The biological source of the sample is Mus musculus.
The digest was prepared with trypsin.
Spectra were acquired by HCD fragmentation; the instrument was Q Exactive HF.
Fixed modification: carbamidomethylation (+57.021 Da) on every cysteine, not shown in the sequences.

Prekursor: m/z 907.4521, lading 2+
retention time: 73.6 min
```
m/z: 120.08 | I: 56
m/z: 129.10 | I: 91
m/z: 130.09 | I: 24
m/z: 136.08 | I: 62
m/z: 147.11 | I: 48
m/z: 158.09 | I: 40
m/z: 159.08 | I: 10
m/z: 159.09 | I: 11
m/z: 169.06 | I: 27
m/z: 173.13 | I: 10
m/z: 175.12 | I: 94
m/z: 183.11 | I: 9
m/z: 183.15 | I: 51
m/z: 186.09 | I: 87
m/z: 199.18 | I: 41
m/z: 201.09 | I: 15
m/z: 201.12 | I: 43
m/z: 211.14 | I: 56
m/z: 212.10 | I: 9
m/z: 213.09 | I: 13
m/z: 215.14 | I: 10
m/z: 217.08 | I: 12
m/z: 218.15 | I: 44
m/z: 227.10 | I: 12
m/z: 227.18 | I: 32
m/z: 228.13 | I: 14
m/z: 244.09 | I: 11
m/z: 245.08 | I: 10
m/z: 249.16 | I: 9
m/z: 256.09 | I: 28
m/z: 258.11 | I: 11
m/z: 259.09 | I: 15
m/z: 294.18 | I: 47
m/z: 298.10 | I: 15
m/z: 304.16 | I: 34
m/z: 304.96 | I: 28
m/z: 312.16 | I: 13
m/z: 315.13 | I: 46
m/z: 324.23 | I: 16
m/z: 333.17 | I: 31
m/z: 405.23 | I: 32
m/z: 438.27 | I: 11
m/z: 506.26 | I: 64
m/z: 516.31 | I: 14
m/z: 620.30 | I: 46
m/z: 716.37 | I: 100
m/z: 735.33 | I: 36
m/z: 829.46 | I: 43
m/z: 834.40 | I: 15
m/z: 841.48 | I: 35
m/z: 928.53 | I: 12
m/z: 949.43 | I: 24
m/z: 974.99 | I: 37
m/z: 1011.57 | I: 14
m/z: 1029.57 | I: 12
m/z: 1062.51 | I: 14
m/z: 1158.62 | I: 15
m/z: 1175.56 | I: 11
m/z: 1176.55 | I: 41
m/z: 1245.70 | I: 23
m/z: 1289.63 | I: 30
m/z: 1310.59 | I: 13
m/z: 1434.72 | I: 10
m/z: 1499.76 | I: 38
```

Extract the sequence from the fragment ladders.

The precursor m/z of 907.4521 at charge 2+ translates to a neutral mass of 1812.890 Da.

With water plus a proton (19.018) as the starting point, the y ladder from the C-terminus reads:
y1 147.11: +128.09 = K
y2 294.18: +147.07 = F
y4 506.26: +212.08 = a gap (could be D + P, in either order)
y5 620.30: +114.04 = N
y6 735.33: +115.03 = a mass that would fit D
y7 834.40: +99.07 = V
y8 949.43: +115.03 = D
y9 1062.51: +113.08 = L/I
y10 1176.55: +114.04 = N
y11 1289.63: +113.08 = L/I
y13 1499.76: +210.13 = a gap (could be L/I + P, in either order)
The whole peptide (MH+) lies 314.14 above the last y ion, matching a gap (could be Q + W, in either order)

b ladder as read from the N-terminus, with a proton (1.007) as the base:
b2 186.09: +185.08 = a gap (could be A + N, or G + Q, in either order)
b3 315.13: +129.04 = E

That gives <185.08>E<210.13>LNLDV<115.03>N<212.08>FK; these steps do not settle the rest. I and L are not distinguished.

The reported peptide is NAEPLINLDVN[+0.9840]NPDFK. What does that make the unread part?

185.08: NA, 185.080 by calculation
210.13: PL, 210.137 by calculation
115.03: N[+0.9840], 115.027 by calculation
212.08: PD, 212.080 by calculation
Calculated mass 1812.889 Da; observed 1812.890 Da.

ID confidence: 95%
Fragment annotation: [(129.10, "y1-H2O"), (186.09, "b2"), (506.26, "y4"), (120.08, "imm(F)"), (147.11, "y1"), (294.18, "y2"), (620.30, "y5"), (315.13, "b3"), (1176.55, "y10"), (158.09, "a2"), (1499.76, "y13"), (735.33, "y6"), (1289.63, "y11"), (169.06, "b2-NH3"), (949.43, "y8"), (130.09, "y1-NH3"), (324.23, "PLI internal"), (298.10, "b3-NH3"), (834.40, "y7"), (1062.51, "y9"), (438.27, "PLIN internal")]